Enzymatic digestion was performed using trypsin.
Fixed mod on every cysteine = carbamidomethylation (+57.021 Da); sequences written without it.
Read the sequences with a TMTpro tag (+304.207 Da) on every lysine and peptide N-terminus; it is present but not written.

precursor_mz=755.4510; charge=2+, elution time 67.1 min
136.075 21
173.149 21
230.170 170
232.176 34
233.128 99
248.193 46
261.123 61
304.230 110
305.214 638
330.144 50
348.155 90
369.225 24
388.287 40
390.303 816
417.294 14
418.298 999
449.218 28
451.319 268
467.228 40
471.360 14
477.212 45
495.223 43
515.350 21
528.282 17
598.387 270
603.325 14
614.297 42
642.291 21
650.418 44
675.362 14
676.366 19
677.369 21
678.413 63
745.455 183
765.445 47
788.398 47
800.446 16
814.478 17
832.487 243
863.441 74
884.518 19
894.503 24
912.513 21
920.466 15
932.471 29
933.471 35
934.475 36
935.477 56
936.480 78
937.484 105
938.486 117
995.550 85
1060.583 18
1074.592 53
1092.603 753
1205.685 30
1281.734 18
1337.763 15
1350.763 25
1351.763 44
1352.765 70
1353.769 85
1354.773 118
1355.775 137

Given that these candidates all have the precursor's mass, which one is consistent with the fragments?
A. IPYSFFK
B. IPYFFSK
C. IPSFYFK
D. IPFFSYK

A fits best.

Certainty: very strong
Fragment assignments: 418.298 -> b1; 390.303 -> a1; 1092.603 -> y6; 305.214 -> cleaved tag; 598.387 -> y2; 451.319 -> y1; 832.487 -> y4; 745.455 -> y3; 233.128 -> int(PY-CO); 348.155 -> int(PYS); 995.550 -> y5; 678.413 -> b3; 261.123 -> int(PY); 1074.592 -> y6-H2O; 330.144 -> int(PYS-H2O); 765.445 -> b4; 650.418 -> a3; 495.223 -> int(PYSF); 894.503 -> b5-H2O; 642.291 -> int(PYSFF); 136.075 -> Imm-Y; 912.513 -> b5; 515.350 -> b2; 884.518 -> a5; 814.478 -> y4-H2O